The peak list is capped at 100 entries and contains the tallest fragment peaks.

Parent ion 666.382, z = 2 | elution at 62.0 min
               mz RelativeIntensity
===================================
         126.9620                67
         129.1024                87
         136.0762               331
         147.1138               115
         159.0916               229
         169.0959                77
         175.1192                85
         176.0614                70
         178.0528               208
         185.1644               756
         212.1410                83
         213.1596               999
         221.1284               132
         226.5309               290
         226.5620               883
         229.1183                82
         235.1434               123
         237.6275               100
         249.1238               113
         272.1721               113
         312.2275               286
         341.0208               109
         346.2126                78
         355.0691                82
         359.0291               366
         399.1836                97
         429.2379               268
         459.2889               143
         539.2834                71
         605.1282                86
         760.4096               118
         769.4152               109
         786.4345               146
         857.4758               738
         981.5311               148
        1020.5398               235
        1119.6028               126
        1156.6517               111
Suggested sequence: LVVYPSVDLAQK 0.99
Molecular formula: C62H102N14O18
Theoretical neutral mass: 1330.7497 Da
Matched intensity: 54%
Cleavages seen: 7 of 11
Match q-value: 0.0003
Order not fixed by the main ion series: L1-V2, S6-D8, A10-Q11
Interpreted peaks: 213.16 -> b2, 185.16 -> a2, 857.48 -> y8, 136.08 -> immonium Y, 312.23 -> b3, 429.24 -> y8(2+), 1020.54 -> y9, 459.29 -> y4, 1119.60 -> y10, 760.41 -> y7, 147.11 -> y1, 399.18 -> int. PSVD, 129.10 -> y1-H2O, 229.12 -> int. DL, 346.21 -> y3

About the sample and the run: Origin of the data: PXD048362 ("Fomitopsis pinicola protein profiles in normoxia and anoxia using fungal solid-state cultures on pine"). The sample was sourced from Fomitopsis pinicola. Proteins run briefly into SDS-PAGE, excised as a single band, trypsin digested; peptides analysed by LC-MS/MS on an Orbitrap (Q-Exactive HF / Exploris 480). Digestion protease: trypsin. Instrument | Orbitrap Exploris 480.